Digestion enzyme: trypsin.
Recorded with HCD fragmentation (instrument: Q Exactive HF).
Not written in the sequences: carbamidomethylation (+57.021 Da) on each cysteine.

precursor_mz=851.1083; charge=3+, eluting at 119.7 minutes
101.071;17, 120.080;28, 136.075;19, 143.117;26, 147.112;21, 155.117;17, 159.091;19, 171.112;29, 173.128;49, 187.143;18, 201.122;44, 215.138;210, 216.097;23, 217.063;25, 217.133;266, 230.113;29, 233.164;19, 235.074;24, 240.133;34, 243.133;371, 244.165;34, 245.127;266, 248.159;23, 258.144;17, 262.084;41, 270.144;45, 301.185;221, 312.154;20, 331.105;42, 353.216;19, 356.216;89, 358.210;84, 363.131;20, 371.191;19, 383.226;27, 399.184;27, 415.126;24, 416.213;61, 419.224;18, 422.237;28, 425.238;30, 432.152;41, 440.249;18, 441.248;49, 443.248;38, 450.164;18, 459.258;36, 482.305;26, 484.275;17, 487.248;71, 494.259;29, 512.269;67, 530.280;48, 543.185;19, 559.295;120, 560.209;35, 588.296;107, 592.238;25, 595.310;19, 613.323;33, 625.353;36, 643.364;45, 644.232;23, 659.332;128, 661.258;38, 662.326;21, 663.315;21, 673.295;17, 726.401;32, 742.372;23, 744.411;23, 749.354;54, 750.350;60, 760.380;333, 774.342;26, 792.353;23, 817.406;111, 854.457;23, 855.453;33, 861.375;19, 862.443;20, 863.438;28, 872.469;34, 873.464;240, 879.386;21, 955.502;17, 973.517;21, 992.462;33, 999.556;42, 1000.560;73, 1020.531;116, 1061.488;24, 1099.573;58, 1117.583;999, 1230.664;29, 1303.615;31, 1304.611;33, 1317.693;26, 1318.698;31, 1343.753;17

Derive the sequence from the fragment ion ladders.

The precursor appears at m/z 851.1083 with charge 3+; its neutral mass is 2550.303 Da.

The y ions, taken from the C-terminus, build up from water plus a proton (19.018):
y1 147.112: +128.094 = K
y2 244.165: +97.053 = P
y3 301.185: +57.020 = G
y4 416.213: +115.028 = D
y5 487.248: +71.035 = A
y6 588.296: +101.048 = T
y7 659.332: +71.036 = A
y8 760.380: +101.048 = T
y9 873.464: +113.084 = L/I
y10 1020.531: +147.067 = F
y11 1117.583: +97.052 = P
y12 1230.664: +113.081 = L/I
y13 1317.693: +87.029 = S
Remaining mass between the last y ion and MH+: 1233.62 = a gap, left open

b series, read from the N-terminus, starting from a proton (1.007):
b2 243.133: +242.126 = maybe E + L/I, or K + N; order not shown
b3 356.216: +113.083 = L/I
b4 443.248: +87.032 = S
b5 530.280: +87.032 = S
b6 643.364: +113.084 = L/I
b7 744.411: +101.047 = T
b8 872.469: +128.058 = Q
b9 973.517: +101.048 = T

Given the precursor mass, the b ion at 973.517 and the y ion at 1317.693 break bonds that are 261.11 apart: maybe F + N; order not shown

Partial sequence: {242.126}LSSLTQT{261.11}SLPFLTATADGPK. Each L may be isoleucine.

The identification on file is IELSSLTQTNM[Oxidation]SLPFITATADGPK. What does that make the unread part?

242.126: IE, 242.127 by calculation
261.11: NM[Oxidation], 261.078 by calculation
Its calculated mass is 2550.289 Da, and the precursor gives 2550.303.

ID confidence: probable
Identified fragments: [(101.071, "immonium Q"), (120.080, "immonium F"), (147.112, "y1"), (173.128, "LS-CO internal"), (201.122, "LS internal"), (215.138, "a2"), (216.097, "TN internal"), (217.063, "M[Oxidation]S-H2O internal"), (217.133, "PF-CO internal"), (230.113, "TQ internal"), (235.074, "M[Oxidation]S internal"), (243.133, "b2"), (244.165, "y2"), (245.127, "PF internal"), (262.084, "NM[Oxidation] internal"), (301.185, "y3"), (356.216, "b3"), (358.210, "LPF internal"), (363.131, "TNM[Oxidation] internal"), (399.184, "y4-NH3"), (416.213, "y4"), (425.238, "b4-H2O"), (443.248, "b4"), (450.164, "TNM[Oxidation]S internal"), (459.258, "PFIT internal"), (487.248, "y5"), (512.269, "b5-H2O"), (530.280, "b5"), (559.295, "y11^2"), (588.296, "y6"), (625.353, "b6-H2O"), (643.364, "b6"), (659.332, "y7"), (726.401, "b7-H2O"), (742.372, "y8-H2O"), (744.411, "b7"), (760.380, "y8"), (854.457, "b8-H2O"), (872.469, "b8"), (873.464, "y9"), (955.502, "b9-H2O"), (973.517, "b9"), (1020.531, "y10"), (1099.573, "y11-H2O"), (1117.583, "y11"), (1230.664, "y12"), (1303.615, "b12-H2O"), (1304.611, "b12-H2O M+1"), (1317.693, "y13"), (1318.698, "y13 M+1")]